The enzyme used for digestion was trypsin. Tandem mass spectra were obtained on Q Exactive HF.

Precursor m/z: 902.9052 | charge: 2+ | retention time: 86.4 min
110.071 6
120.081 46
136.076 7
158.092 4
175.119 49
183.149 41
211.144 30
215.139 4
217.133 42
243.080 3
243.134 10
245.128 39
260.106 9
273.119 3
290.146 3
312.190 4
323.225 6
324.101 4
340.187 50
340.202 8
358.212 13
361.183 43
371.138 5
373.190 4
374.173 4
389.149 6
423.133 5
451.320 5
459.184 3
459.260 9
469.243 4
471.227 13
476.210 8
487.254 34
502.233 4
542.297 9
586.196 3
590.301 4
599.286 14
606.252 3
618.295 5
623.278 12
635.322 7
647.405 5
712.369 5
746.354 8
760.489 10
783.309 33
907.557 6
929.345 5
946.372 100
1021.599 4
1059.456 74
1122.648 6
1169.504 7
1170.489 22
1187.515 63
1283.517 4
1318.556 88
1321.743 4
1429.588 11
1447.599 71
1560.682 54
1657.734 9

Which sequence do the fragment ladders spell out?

A precursor at m/z 902.9052 with charge 2+ means a neutral mass of 1803.796 Da.

y fragments, read from the C-terminus, starting with one water and one proton (19.018):
y1 175.119: +156.101 = R
y2 290.146: +115.027 = D
y3 361.183: +71.037 = A
y4 476.210: +115.027 = D
y5 623.278: +147.068 = F
y6 783.309: +160.031 = C(+57.02)
y7 946.372: +163.063 = Y
y8 1059.456: +113.084 = L/I
y9 1187.515: +128.059 = Q
y10 1318.556: +131.041 = M
y11 1447.599: +129.043 = E
y12 1560.682: +113.083 = L/I
y13 1657.734: +97.052 = P
Going from the last y ion to the whole peptide (MH+): 147.07 = F

b series, read from the N-terminus, starting from a proton (1.007):
b2 245.128: +244.121 = maybe F + P, or L/I + M; order not shown
b3 358.212: +113.084 = L/I
b4 487.254: +129.042 = E
b5 618.295: +131.041 = M
b6 746.354: +128.059 = Q

Calculated mass 1803.796 Da; matched peptide FPLEMQIYC(+57.02)FDADR. Note that the steps do not separate L from I.

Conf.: confident, 99%
Assigned peaks: imm. F 120.081 | imm. Y 136.076 | y1-NH3 158.092 | y1 175.119 | int PL-CO 183.149 | int PL 211.144 | int LE-CO 215.139 | a2 217.133 | int LE 243.134 | b2 245.128 | int MQ 260.106 | y2-NH3 273.119 | y2 290.146 | int YC(+57.02) 324.101 | int PLE 340.187 | b3-H2O 340.202 | b3 358.212 | y3 361.183 | int EMQ-H2O 371.138 | int MQI 373.190 | int LEM 374.173 | int EMQ 389.149 | int C(+57.02)FD 423.133 | y4-NH3 459.184 | a4 459.260 | b4-H2O 469.243 | int PLEM 471.227 | y4 476.210 | b4 487.254 | int LEMQ 502.233 | int YC(+57.02)FD 586.196 | a5 590.301 | int PLEMQ 599.286 | y5-NH3 606.252 | b5 618.295 | y5 623.278 | int PLEMQI 712.369 | b6 746.354 | y6 783.309 | y7-NH3 929.345 | y7 946.372 | y8 1059.456 | y9-H2O 1169.504 | y9-NH3 1170.489 | y9 1187.515 | y10 1318.556 | y11-H2O 1429.588 | y11 1447.599 | y12 1560.682 | y13 1657.734